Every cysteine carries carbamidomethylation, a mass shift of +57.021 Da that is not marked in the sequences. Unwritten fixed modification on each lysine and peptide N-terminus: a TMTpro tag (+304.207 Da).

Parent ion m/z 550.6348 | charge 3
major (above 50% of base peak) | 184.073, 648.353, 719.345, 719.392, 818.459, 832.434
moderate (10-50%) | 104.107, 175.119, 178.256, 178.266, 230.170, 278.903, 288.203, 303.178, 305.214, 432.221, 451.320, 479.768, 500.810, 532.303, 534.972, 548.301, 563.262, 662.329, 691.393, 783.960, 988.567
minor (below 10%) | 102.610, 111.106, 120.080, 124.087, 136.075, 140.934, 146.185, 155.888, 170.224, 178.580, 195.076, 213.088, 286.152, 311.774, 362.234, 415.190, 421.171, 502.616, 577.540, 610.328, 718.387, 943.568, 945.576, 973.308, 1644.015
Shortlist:
  DLDAVLGVMEGAR - 99%
Calculated mass: 1648.8779 Da; Backbone bonds with an ion: 9 of 12; Source protein: 5'-3' exonuclease PLD4 (Pld4, Q8BG07); Location: 318-330; Organism: Mus musculus
Annotation: 175.119 is y1+, 303.178 is y3+, 432.221 is y4+, 563.262 is y5+, 662.329 is y6+, 719.345 is y7+, 832.434 is y8+, 648.353 is b3+, 719.392 is b4+, 818.459 is b5+, 988.567 is b7+, 286.152 is y3-NH3+, 415.190 is y4-NH3+, 691.393 is a4+, 305.214 is cleaved tag

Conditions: Origin (species): Mus musculus. Proteolytic enzyme: trypsin. Peptides were fragmented with HCD and the spectra were recorded on Orbitrap Fusion Lumos.